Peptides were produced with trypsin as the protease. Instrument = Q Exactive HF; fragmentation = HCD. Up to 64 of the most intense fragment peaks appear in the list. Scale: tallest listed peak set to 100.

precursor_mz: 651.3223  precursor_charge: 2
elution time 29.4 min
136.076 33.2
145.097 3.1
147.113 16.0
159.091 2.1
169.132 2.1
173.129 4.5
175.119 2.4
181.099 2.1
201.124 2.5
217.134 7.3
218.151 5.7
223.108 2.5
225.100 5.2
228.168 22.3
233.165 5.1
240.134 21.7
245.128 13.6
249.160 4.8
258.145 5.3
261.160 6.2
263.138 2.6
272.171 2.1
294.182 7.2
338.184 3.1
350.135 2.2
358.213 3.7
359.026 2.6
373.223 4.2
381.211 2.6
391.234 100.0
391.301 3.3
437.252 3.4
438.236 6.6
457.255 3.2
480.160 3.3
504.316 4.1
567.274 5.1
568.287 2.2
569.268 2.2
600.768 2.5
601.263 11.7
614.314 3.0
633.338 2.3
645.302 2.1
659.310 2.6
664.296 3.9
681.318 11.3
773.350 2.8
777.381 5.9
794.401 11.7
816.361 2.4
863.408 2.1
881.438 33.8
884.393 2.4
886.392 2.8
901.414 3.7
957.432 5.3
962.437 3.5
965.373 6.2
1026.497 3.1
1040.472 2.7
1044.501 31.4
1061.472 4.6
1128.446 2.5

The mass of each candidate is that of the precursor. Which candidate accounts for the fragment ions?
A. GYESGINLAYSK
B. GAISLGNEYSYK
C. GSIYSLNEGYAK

The answer is C. Count of matched b and y ions: 2 for A, 1 for B and 10 for C.

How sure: firm, 99%
Peak assignments:
136.08  Imm-Y
147.11  y1
201.12  y2-NH3
218.15  y2
240.13  b3-H2O
258.15  b3
350.14  EGY internal
381.21  y3
438.24  y4
567.27  y5
664.30  y6-NH3
681.32  y6
777.38  y7-NH3
794.40  y7
881.44  y8
1026.50  y9-H2O
1044.50  y9